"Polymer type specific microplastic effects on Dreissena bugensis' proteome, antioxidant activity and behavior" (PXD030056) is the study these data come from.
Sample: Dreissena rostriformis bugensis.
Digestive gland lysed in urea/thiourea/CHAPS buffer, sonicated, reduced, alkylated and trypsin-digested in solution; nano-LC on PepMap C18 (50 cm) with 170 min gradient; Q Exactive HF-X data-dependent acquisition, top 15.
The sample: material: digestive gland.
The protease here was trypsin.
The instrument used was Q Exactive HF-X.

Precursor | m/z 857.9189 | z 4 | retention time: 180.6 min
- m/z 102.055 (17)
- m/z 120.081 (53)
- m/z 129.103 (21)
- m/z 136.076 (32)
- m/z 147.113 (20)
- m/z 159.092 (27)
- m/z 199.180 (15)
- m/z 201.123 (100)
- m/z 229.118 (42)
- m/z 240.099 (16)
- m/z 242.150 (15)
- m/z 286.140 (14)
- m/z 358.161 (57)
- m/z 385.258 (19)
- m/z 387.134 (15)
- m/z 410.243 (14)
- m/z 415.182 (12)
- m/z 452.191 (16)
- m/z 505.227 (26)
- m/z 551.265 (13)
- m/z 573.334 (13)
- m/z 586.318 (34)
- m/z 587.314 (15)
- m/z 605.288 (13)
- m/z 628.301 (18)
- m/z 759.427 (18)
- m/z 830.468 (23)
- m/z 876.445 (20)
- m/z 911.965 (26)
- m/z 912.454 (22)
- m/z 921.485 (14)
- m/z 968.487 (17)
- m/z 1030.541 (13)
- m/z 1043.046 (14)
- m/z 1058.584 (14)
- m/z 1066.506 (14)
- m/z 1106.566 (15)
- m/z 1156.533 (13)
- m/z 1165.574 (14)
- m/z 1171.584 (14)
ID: DIEFWLGEVEQM(ox)LASEEYGKDLASVQNLAK [0.90]
Modified residues: oxidation on M12 | Chemical formula: C152H234N36O52S | Theoretical neutral mass: 3427.6494 Da | Backbone bonds with an ion: 11 of 29 | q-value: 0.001 | Measured neutral mass: 3427.646 Da | Order not fixed by the main ion series: D1-I2, W5-M12, S15-K20, D21-L22, S24-V25, Q26-A29
Peak annotations:
102.055,E immonium
120.081,F immonium
129.103,y1-H2O
136.076,Y immonium
147.113,y1
159.092,W immonium
201.123,a2
229.118,b2
286.140,internal-GEV
358.161,b3
415.182,internal-GEVE
505.227,b4
573.334,y5
759.427,y7
830.468,y8
876.445,y16^2
911.965,y17^2
968.487,y18^2
1058.584,y10